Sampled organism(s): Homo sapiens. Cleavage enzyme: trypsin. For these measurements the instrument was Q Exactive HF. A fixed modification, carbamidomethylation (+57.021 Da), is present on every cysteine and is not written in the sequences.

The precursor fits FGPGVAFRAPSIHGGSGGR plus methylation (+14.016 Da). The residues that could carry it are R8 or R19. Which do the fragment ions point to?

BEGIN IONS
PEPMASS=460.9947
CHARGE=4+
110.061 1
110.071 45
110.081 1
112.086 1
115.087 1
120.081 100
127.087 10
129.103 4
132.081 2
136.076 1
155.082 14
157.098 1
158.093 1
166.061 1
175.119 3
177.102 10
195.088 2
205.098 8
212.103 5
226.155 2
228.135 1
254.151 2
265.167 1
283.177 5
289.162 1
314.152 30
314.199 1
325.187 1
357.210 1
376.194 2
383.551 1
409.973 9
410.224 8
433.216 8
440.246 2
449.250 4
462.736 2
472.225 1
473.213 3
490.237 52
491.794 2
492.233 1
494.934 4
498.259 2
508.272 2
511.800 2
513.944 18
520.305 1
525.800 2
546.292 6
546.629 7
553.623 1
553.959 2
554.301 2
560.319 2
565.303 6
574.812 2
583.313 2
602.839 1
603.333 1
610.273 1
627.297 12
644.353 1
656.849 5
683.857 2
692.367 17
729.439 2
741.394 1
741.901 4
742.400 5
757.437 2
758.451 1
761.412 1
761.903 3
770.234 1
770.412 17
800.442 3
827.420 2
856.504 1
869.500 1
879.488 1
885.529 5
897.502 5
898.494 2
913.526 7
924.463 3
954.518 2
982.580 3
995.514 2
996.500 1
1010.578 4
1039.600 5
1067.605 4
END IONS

ion(s): y(7)++ at 314.152, y(6) at 490.237 and y(7) at 627.297 | fits: R8 | does not fit: R19. Assigned site R8: FGPGVAFR[+14.0157]APSIHGGSGGR.

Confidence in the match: probable
Assigned peaks:
110.071,imm. H
112.086,imm. R-NH3
120.081,imm. F
127.087,GP-CO internal
129.103,GV-CO internal
155.082,GP internal
157.098,GV internal
158.093,y(1)-NH3
175.119,y(1)
177.102,a(2)
195.088,HG internal
205.098,b(2)
212.103,GPG internal
228.135,GVA internal
254.151,PGV internal
289.162,y(3)
314.152,y(7)++
325.187,PGVA internal
376.194,y(4)
409.973,y(17)++++
410.224,y(17)++++ isotope
433.216,y(5)
462.736,y(10)++
472.225,y(6)-H2O
473.213,y(6)-NH3
490.237,y(6)
494.934,y(15)+++
498.259,y(11)++
513.944,y(16)+++
546.292,y(17)+++
546.629,y(17)+++ isotope
565.303,y(18)+++
583.313,y(12)++
610.273,y(7)-NH3
627.297,y(7)
656.849,y(13)++
683.857,y(14)-NH3++
692.367,y(14)++
741.901,y(15)++
742.400,y(15)++ isotope
761.412,y(16)-H2O++
761.903,y(16)-NH3++
770.412,y(16)++
827.420,y(9)
924.463,y(10)